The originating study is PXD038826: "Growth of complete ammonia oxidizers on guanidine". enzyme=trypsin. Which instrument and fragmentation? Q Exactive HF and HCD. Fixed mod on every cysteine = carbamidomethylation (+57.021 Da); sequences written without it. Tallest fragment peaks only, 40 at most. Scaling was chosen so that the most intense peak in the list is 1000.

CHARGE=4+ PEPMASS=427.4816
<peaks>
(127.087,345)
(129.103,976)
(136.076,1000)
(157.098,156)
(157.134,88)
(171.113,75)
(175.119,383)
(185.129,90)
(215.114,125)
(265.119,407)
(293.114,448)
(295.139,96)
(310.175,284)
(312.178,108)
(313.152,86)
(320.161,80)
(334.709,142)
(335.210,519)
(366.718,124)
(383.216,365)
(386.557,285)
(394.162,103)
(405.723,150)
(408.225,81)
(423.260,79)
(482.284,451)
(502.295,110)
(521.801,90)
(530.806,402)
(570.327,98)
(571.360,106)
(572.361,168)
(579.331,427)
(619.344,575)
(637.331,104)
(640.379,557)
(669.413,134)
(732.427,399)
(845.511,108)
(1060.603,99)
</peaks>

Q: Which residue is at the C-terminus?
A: Arginine, R.

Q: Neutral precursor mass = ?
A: 1705.897 Da = 4 × (m/z − 1.00728).

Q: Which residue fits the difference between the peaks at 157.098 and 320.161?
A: It works out to 163.063, which fits tyrosine (Y) (residue mass 163.063).

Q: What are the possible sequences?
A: GVYETPGGTILHVAHR
How sure: 0.99
Runners-up: none found

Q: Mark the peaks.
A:
* 175.119 = y(1) +R
* 312.178 = y(2) +H
* 383.216 = y(3) +A
* 482.284 = y(4) +V
* 619.344 = y(5) +H
* 310.175 = y(5)(2+)
* 732.427 = y(6) +L
* 366.718 = y(6)(2+)
* 845.511 = y(7) +I
* 423.260 = y(7)(2+)
* 502.295 = y(9)(2+) +GT
* 1060.603 = y(10) +G
* 530.806 = y(10)(2+)
* 579.331 = y(11)(2+) +P
* 386.557 = y(11)(3+)
* 157.098 = b(2) +GV
* 320.161 = b(3) +Y
* 521.801 = y(10)-H2O(2+)
* 570.327 = y(11)-H2O(2+)
* 129.103 = a(2)
* 171.113 = internal-VA
* 265.119 = internal-YE-CO
* 293.114 = internal-YE
* 313.152 = internal-TPGG
* 394.162 = internal-YET
* 136.076 = imm Y

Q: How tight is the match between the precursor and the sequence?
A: Since the calculated m/z is 427.4798, the error works out to +4.3 ppm.

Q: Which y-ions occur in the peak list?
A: y1, y2, y3, y4, y5, y6, y7, y9, y10 and y11.

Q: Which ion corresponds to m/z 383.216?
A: You are looking at y(3) at m/z 383.216, which corresponds to the last 3 residues (AHR), charge 1+.

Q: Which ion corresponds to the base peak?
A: m/z 136.076 represents imm Y, namely the immonium ion of tyrosine.